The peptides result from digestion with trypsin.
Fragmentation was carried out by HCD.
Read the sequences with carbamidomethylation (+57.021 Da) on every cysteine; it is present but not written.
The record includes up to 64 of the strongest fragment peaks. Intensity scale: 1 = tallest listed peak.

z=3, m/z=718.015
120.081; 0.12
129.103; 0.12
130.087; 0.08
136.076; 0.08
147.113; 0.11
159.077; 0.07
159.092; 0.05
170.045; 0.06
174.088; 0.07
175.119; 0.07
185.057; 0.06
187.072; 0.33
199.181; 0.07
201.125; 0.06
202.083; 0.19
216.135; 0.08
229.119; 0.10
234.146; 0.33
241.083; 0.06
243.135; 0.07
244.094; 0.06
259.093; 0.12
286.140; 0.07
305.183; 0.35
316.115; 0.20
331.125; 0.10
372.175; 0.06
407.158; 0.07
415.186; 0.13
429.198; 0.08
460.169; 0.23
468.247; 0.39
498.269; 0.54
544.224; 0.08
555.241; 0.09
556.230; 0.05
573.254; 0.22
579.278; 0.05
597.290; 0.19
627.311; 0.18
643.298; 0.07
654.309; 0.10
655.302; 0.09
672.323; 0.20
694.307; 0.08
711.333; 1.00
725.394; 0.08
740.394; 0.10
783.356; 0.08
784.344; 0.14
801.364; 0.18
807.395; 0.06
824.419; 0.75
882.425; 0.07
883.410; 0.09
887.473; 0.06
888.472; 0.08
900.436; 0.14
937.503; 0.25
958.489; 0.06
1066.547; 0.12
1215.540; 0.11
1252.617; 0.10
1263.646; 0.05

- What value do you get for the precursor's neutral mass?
  From (m/z − 1.00728) × 3 we get 2151.023 Da.

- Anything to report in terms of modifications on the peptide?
  Yes, the following: deamidation on Q4.

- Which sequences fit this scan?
  * NSEQ(+0.98)IVEVGEELINEYASK (98%)

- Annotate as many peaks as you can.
  129.103  y1-H2O
130.087  y1-NH3
136.076  immonium Y
147.113  y1
159.077  internal-AS
174.088  a2
185.057  b2-NH3
187.072  internal-GE
201.125  internal-VE-CO
202.083  b2
216.135  y2-H2O
229.119  internal-VE
234.146  y2
241.083  internal-EQ(+0.98)-H2O
243.135  internal-Q(+0.98)I
244.094  internal-NE
259.093  internal-EQ(+0.98)
286.140  internal-EVG
305.183  y3
316.115  internal-GEE
331.125  b3
372.175  internal-EQ(+0.98)I
407.158  internal-NEY
415.186  internal-EVGE
429.198  internal-GEEL
460.169  b4
468.247  y4
555.241  b5-H2O
556.230  b5-NH3
573.254  b5
579.278  y5-H2O
597.290  y5
654.309  b6-H2O
655.302  b6-NH3
672.323  b6
694.307  y6-NH3
711.333  y6
783.356  b7-H2O
784.344  b7-NH3
801.364  b7
807.395  y7-NH3
824.419  y7
882.425  b8-H2O
883.410  b8-NH3
900.436  b8
937.503  y8
1066.547  y9
1215.540  b11
1252.617  y11

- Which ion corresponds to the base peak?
  The ion at m/z 711.333 is y6, corresponding to the last 6 residues (NEYASK), charge 1+.